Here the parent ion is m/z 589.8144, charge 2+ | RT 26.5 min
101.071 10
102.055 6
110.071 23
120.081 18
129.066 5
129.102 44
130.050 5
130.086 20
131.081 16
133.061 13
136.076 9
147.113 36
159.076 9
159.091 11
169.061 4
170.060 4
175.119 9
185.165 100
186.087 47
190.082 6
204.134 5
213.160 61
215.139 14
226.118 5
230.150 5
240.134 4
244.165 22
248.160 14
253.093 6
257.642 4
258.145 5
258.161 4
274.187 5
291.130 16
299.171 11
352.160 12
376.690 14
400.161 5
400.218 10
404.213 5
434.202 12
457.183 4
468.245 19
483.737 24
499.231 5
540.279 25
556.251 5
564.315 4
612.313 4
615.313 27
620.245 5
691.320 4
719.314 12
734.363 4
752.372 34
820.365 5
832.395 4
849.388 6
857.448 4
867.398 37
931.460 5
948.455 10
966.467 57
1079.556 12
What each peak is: y1 +K at 147.11, y2 +T at 248.16, y4 +GY at 468.25, y5 +F at 615.31, y6 +H at 752.37, y6 2+ at 376.69, y7 +D at 867.40, y7 2+ at 434.20, y8 +V at 966.47, y8 2+ at 483.74, y9 +L at 1079.56, y9 2+ at 540.28, b2 +VL at 213.16, b5 +VDH at 564.32, b8 +FGY at 931.46, y1-H2O at 129.10, y1-NH3 at 130.09, y2-H2O at 230.15, y6-H2O at 734.36, y7-H2O at 849.39, y8-H2O at 948.46, a2 at 185.17, int DH at 253.09, int VDH at 352.16, int DHF at 400.16, int DHFG at 457.18, int VDHF at 499.23, immonium H at 110.07, immonium F at 120.08, immonium Y at 136.08
Interpretation: VLVDHFGYTK
Probability: 99%
Close rivals: none in contention
Modifications: none
Calculated mass: 1177.6132 Da
Intensity explained: 69%
Bonds covered: 8 of 9
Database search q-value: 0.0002
Protein: Apolipoprotein B-100 (APOB, P04114)
Observed mass: 1177.614 Da

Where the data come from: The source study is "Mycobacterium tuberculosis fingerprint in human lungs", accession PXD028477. The study's record names Homo sapiens and Mycobacterium tuberculosis H37Rv. EBC lyophilised; 35 µg protein in 5% SDS, TCEP/chloroacetamide, S-Trap trypsin digestion; nanoLC C18 50 cm, 60 min gradient, Q Exactive HF-X DDA top12 HCD; Mascot search against human and M. tuberculosis H37Rv. Enzyme used for proteolysis: trypsin. Instrument | Q Exactive HF-X.